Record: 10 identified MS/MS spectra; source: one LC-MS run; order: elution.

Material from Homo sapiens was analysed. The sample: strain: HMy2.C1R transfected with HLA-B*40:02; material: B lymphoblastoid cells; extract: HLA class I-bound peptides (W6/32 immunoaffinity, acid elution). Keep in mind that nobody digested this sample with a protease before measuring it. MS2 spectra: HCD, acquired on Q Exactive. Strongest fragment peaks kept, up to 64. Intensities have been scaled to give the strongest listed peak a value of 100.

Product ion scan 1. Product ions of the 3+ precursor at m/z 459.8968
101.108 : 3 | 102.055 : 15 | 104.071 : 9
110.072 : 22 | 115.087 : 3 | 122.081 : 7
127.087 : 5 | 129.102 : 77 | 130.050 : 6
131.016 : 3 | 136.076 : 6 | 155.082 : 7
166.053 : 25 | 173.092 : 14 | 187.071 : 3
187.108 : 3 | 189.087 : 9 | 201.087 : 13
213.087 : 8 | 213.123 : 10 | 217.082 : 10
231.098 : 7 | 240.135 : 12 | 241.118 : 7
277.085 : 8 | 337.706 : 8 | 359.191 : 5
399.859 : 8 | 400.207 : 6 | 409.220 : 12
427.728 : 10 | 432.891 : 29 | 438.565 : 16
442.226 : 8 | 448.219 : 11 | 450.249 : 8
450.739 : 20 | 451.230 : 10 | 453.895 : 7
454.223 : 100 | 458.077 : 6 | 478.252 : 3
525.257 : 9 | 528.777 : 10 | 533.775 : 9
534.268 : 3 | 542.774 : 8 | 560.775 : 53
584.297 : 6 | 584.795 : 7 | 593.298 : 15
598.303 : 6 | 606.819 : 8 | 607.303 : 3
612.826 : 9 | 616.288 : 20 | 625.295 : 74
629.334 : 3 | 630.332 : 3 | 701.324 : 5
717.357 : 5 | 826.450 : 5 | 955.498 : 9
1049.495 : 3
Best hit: KEAENIRNKEM(ox) [very high, 99%]
Annotation: 454.223 [prec-NH3+++], 625.295 [y10++], 560.775 [y9++], 166.053 [y1+], 616.288 [y10-H2O++], 438.565 [prec-CH4SO+++], 593.298 [y10-CH4SO++], 102.055 [immonium E], 173.092 [int(EA-CO)], 201.087 [int(EA)], 240.135 [b2-H2O+], 528.777 [y9-CH4SO++], 955.498 [b8+], 525.257 [y8++], 606.819 [b10++], 277.085 [y2-H2O+], 241.118 [b2-NH3+], 453.895 [prec-H2O+++], 231.098 [y2-CH4SO+], 598.303 [b10-NH3++], 359.191 [y3-CH4SO+], 101.108 [a1+], 478.252 [b8++], 1049.495 [y8+], 629.334 [y5-CH4SO+]

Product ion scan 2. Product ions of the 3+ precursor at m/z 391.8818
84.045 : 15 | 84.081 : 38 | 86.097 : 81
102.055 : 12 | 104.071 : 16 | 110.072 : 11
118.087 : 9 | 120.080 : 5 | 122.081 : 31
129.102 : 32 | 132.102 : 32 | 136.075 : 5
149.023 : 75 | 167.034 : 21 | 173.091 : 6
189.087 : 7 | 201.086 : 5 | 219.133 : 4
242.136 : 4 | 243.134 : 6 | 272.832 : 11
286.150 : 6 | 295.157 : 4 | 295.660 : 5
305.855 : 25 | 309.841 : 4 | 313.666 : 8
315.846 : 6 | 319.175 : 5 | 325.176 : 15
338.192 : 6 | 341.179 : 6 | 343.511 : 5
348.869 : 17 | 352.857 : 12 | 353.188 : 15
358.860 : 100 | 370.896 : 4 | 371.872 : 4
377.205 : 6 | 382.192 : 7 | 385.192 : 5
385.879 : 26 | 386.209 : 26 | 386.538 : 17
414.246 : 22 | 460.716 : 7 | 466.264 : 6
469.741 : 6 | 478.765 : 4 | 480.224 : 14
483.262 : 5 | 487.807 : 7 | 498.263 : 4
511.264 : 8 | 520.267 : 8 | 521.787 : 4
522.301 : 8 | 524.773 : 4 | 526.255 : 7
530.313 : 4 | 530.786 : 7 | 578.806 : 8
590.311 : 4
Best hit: EERRVRETV [high, 90%]
Annotation: 386.209 [prec-NH3+++], 385.879 [prec-H2O+++], 305.855 [y7+++], 348.869 [y8+++], 84.045 [immonium E-H2O], 102.055 [a1+], 118.087 [y1+], 520.267 [b8-NH3++], 286.150 [b4++], 469.741 [b7-NH3++], 219.133 [y2+]

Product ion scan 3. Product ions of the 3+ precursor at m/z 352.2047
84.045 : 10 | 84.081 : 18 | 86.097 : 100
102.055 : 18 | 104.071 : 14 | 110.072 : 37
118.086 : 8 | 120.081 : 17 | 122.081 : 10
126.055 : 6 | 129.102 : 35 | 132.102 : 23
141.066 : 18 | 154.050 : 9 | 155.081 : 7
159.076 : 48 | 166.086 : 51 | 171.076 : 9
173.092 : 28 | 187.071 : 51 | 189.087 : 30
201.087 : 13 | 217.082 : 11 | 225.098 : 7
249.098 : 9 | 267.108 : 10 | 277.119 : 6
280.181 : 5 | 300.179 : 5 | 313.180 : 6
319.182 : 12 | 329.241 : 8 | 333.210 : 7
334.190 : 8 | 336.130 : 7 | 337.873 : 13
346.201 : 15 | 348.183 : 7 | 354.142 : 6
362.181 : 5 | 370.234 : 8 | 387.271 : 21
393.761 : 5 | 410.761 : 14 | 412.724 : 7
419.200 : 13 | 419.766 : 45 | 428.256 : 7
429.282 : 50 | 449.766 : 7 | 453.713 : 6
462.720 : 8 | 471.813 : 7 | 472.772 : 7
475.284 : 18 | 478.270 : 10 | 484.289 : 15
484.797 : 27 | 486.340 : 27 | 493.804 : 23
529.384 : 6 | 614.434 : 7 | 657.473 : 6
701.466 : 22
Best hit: SEHSKVRLV [very high, 99%]
Annotation: 86.097 [immonium L/I], 419.766 [y7++], 110.072 [immonium H], 189.087 [a2+], 486.340 [y4+], 701.466 [y6+], 387.271 [y3+], 102.055 [immonium E], 475.284 [y8-H2O++], 84.081 [immonium K-NH3], 346.201 [prec-H2O+++], 484.289 [y8++], 410.761 [y7-H2O++], 217.082 [b2+], 84.045 [immonium E-H2O], 118.086 [y1+], 336.130 [b3-H2O+], 412.724 [b7++], 614.434 [y5+], 354.142 [b3+], 280.181 [y7+++]

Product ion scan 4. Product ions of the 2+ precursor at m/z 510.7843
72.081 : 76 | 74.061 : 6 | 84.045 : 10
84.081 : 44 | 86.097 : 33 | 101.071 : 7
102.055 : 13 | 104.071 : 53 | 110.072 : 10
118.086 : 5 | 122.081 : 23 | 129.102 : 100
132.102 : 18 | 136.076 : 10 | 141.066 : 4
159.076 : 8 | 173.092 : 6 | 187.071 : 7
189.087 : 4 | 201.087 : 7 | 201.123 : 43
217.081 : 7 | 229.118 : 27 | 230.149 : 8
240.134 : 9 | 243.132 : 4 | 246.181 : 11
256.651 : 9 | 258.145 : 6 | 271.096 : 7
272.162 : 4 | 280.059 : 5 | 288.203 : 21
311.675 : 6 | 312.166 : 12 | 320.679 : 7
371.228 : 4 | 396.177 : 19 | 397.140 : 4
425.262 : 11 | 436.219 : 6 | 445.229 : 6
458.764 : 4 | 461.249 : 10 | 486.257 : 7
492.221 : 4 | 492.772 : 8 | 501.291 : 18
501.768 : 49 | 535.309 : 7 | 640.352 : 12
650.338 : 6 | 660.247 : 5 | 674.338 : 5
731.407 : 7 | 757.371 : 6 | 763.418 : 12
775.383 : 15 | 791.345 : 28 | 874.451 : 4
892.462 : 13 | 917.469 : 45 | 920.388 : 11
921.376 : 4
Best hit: KEIDTSTKV [very high, 99%]
Annotation: 72.081 [immonium V], 84.081 [immonium K-NH3], 86.097 [immonium L/I], 775.383 [b7+], 102.055 [immonium E], 892.462 [y8+], 763.418 [y7+], 246.181 [y2+], 84.045 [immonium E-H2O], 240.134 [b2-H2O+], 230.149 [a2+], 535.309 [y5+], 486.257 [b4+], 258.145 [b2+], 650.338 [y6+], 757.371 [b7-H2O+], 74.061 [immonium T], 674.338 [b6+], 118.086 [y1+], 874.451 [y8-H2O+], 371.228 [b3+]

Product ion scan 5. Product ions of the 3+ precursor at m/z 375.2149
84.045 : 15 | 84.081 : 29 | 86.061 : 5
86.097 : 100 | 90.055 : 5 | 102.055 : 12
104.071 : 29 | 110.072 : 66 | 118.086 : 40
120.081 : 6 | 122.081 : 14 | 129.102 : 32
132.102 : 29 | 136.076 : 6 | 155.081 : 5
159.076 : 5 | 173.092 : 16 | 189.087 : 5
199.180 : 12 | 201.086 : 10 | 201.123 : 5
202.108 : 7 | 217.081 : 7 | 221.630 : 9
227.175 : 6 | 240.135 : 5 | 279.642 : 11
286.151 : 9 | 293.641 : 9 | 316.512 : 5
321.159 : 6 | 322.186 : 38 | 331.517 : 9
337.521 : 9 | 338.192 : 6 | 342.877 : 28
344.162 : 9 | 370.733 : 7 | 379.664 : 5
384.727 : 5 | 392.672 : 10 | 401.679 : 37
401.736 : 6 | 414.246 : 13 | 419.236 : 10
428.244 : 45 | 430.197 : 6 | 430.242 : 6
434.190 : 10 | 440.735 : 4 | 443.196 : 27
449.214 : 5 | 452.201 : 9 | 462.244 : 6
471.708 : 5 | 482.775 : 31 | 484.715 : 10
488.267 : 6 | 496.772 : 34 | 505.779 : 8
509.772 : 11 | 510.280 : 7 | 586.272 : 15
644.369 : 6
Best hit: RERQVVSHL [high, 95%]
Annotation: 86.097 [immonium L/I], 110.072 [immonium H], 428.244 [b7++], 496.772 [b8++], 132.102 [y1+], 84.045 [immonium E-H2O], 102.055 [immonium E], 419.236 [b7-H2O++], 286.151 [b2+], 221.630 [b3++], 384.727 [b6++]

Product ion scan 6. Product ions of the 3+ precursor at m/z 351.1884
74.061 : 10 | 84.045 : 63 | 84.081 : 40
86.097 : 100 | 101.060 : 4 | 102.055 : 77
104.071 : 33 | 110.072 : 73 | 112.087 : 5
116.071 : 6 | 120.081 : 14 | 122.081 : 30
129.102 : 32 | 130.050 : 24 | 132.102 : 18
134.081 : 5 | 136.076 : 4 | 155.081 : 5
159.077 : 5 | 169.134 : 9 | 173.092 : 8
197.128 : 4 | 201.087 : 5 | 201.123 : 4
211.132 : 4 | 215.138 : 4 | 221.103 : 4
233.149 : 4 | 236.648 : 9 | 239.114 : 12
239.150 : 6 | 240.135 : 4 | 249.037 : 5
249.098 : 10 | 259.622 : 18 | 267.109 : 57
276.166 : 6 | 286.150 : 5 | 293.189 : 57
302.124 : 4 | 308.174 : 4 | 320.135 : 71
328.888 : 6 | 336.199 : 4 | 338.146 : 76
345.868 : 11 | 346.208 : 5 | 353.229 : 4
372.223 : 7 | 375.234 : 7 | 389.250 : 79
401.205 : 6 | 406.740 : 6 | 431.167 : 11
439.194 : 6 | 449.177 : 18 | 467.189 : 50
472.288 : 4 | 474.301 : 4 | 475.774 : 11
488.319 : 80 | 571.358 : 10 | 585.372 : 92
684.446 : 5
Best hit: HEAEPVRTL [very high, 99%]
Annotation: 86.097 [immonium L/I], 585.372 [y5+], 488.319 [y4+], 389.250 [y3+], 102.055 [immonium E], 338.146 [b3+], 110.072 [immonium H], 320.135 [b3-H2O+], 84.045 [immonium E-H2O], 293.189 [y5++], 267.109 [b2+], 467.189 [b4+], 449.177 [b4-H2O+], 132.102 [y1+], 239.114 [a2+], 74.061 [immonium T], 249.098 [b2-H2O+], 169.134 [int(PV-CO)], 173.092 [int(EA-CO)], 372.223 [y3-NH3+], 401.205 [b7-H2O++], 439.194 [a4+], 112.087 [immonium R-NH3], 201.087 [int(EA)], 215.138 [y2-H2O+], 353.229 [int(PVR)], 197.128 [int(PV)], 233.149 [y2+]

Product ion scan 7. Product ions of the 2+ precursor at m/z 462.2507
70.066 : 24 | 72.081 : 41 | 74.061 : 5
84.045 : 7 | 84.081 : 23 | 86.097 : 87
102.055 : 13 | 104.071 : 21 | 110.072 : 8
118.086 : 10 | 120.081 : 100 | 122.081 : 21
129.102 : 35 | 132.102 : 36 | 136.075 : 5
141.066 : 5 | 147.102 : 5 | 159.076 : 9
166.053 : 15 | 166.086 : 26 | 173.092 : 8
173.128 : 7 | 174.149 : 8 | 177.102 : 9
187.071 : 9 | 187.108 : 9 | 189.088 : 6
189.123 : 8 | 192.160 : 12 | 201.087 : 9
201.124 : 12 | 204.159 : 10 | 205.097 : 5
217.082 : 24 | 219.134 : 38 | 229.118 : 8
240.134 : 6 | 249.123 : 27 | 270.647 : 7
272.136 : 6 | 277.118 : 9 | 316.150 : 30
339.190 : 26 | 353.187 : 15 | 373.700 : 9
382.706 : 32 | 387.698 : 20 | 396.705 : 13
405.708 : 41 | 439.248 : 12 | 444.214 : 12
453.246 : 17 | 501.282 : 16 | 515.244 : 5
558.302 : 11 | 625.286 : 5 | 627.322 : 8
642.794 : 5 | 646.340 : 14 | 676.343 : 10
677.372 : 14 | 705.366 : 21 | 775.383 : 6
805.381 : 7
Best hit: RDTKGFSL [high, 95%]
Annotation: 120.081 [immonium F], 86.097 [immonium L/I], 219.134 [y2+], 132.102 [y1+], 84.081 [immonium K-NH3], 705.366 [b6+], 387.698 [b7-H2O++], 453.246 [prec-H2O++], 501.282 [b4+], 353.187 [b6++], 677.372 [a6+], 396.705 [b7++], 201.124 [y2-H2O+], 558.302 [b5+], 270.647 [b5-H2O++], 272.136 [b2+], 775.383 [b7-NH3+], 74.061 [immonium T]

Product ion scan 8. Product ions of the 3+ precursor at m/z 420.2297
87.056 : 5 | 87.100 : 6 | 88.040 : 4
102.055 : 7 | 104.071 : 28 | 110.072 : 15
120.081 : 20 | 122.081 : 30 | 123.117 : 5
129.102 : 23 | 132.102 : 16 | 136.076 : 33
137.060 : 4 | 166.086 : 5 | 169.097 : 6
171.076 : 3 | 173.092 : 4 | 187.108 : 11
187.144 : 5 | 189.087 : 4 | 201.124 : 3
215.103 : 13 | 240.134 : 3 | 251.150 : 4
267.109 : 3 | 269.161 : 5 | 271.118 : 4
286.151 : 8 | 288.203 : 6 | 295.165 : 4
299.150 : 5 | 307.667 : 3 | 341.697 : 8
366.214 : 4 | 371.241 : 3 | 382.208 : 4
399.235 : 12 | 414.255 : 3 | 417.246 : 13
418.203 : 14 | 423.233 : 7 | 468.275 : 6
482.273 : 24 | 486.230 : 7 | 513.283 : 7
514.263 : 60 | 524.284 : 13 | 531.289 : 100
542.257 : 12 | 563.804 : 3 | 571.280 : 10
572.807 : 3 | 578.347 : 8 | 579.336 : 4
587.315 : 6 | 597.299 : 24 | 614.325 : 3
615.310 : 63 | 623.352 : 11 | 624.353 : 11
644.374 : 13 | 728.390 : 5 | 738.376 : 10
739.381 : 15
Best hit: REIDTLNERL [very high, 99%]
Annotation: 531.289 [y4+], 615.310 [b5+], 514.263 [b4+], 597.299 [b5-H2O+], 132.102 [y1+], 417.246 [y3+], 644.374 [y5+], 399.235 [b3+], 286.151 [b2+], 102.055 [immonium E], 513.283 [y4-H2O+], 288.203 [y2+], 587.315 [a5+], 299.150 [b5-H2O++], 728.390 [b6+], 87.056 [immonium N], 88.040 [immonium D], 382.208 [b3-NH3+], 371.241 [a3+]

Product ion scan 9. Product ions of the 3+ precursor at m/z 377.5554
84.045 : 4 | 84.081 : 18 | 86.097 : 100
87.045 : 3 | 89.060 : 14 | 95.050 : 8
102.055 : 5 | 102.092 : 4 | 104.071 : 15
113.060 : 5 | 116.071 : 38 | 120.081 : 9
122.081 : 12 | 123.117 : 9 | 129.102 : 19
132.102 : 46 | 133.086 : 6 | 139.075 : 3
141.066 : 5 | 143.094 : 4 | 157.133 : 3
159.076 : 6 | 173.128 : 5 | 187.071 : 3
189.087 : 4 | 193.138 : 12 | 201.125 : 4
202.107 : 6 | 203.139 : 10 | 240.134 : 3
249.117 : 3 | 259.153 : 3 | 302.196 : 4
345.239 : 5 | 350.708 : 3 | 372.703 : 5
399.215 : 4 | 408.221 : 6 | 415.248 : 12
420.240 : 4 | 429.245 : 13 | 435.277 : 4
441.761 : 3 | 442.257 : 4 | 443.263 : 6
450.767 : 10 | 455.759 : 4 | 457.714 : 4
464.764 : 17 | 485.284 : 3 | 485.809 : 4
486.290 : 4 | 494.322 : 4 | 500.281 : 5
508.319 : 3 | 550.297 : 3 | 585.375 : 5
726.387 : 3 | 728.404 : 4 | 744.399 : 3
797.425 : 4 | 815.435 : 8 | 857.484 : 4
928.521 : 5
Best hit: KERSGVSLAAL [high, 90%]
Annotation: 86.097 [immonium L/I], 132.102 [y1+], 84.081 [immonium K-NH3], 464.764 [b9++], 429.245 [b8++], 203.139 [y2+], 500.281 [b10++], 102.055 [immonium E], 928.521 [b9+], 372.703 [b7++], 84.045 [immonium E-H2O], 420.240 [b8-H2O++], 857.484 [b8+], 455.759 [b9-H2O++], 240.134 [b2-H2O+], 744.399 [b7+], 726.387 [b7-H2O+]

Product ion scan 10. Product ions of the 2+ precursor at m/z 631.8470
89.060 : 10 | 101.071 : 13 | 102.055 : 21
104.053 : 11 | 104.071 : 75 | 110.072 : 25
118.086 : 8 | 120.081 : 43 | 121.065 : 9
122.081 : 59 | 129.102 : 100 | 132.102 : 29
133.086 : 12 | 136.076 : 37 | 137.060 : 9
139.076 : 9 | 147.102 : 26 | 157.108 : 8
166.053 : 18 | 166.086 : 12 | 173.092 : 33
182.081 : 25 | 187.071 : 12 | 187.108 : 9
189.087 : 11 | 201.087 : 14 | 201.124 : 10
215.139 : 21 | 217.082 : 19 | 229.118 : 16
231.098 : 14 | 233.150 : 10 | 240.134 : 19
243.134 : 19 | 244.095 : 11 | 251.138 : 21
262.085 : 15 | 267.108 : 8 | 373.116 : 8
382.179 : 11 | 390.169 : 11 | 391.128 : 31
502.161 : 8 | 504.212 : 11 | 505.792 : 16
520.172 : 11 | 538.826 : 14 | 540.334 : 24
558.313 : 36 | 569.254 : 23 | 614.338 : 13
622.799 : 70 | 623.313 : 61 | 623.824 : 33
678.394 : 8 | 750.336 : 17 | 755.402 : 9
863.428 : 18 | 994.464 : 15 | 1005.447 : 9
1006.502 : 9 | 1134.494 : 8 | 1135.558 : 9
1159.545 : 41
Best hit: REAVEAVVRSF [high, 90%]
Annotation: 120.081 [immonium F], 102.055 [immonium E], 505.792 [b9++], 166.086 [y1+], 755.402 [b7+], 678.394 [y6+]